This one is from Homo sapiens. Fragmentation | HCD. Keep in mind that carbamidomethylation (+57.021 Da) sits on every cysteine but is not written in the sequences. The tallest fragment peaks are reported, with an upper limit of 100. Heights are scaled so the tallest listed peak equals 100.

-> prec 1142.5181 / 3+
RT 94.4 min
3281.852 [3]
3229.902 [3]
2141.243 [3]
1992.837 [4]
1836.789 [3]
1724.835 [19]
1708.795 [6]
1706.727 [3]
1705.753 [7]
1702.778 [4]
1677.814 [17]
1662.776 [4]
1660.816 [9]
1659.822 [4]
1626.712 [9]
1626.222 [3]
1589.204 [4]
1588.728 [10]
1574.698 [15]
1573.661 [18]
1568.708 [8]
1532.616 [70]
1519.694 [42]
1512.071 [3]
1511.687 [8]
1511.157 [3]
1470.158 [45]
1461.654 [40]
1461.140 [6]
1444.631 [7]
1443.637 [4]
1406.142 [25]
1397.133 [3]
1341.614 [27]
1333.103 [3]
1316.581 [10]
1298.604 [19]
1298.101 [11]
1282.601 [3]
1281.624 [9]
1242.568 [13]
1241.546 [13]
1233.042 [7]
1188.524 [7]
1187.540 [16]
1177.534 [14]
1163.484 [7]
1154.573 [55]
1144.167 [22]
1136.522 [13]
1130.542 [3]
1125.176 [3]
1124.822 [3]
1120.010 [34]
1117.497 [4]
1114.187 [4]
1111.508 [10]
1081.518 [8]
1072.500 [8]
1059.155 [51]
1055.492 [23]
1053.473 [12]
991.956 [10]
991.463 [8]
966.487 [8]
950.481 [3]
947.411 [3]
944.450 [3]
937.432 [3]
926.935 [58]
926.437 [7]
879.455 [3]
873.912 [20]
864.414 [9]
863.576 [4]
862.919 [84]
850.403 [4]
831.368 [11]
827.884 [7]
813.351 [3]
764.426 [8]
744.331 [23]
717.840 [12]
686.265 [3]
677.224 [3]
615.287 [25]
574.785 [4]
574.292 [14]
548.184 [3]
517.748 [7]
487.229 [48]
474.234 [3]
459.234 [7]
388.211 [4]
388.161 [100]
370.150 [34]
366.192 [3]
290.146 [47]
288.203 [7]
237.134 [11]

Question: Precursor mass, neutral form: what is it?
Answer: Subtract 1.00728 from the m/z and multiply the result by 3: 3424.532 Da.

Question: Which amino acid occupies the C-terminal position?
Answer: Arginine, written R.

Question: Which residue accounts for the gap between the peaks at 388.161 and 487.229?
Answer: The gap is 99.068, which matches valine (V), residue mass 99.068.

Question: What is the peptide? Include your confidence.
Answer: SYHVQESLQDEGAEPTGYSAELSSEGIRDDR
Reliability: firm, 99%

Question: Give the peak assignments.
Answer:
  290.15 y2+
  366.19 y6++
  474.23 y8++
  517.75 y9++
  574.29 y10++
  717.84 y13++
  827.88 y15++
  926.94 y17++
  991.46 y18++
  1055.49 y20++
  1120.01 y21++
  1177.53 y22++
  1241.55 y23++
  1298.10 y24++
  1341.61 y25++
  1406.14 y26++
  1470.16 y27++
  1519.69 y28++
  1059.16 y29+++
  388.16 b3+
  487.23 b4+
  615.29 b5+
  744.33 b6+
  831.37 b7+
  944.45 b8+
  1072.50 b9+
  1187.54 b10+
  1316.58 b11+
  1444.63 b13+
  1573.66 b14+
  1568.71 b29++
  1626.22 b30++
  1130.54 y10-NH3+
  1111.51 y21-NH3++
  1233.04 y23-NH3++
  1333.10 y25-NH3++
  1397.13 y26-H2O++
  1461.14 y27-H2O++
  1461.65 y27-NH3++
  1511.16 y28-NH3++
  370.15 b3-H2O+
  813.35 b7-H2O+
  926.44 b8-H2O+
  459.23 a4+
  1136.52 precursor-H2O+++
  237.13 internal HV
  991.96 y18++ 13C
  1298.60 y24++ 13C
  1626.71 b30++ 13C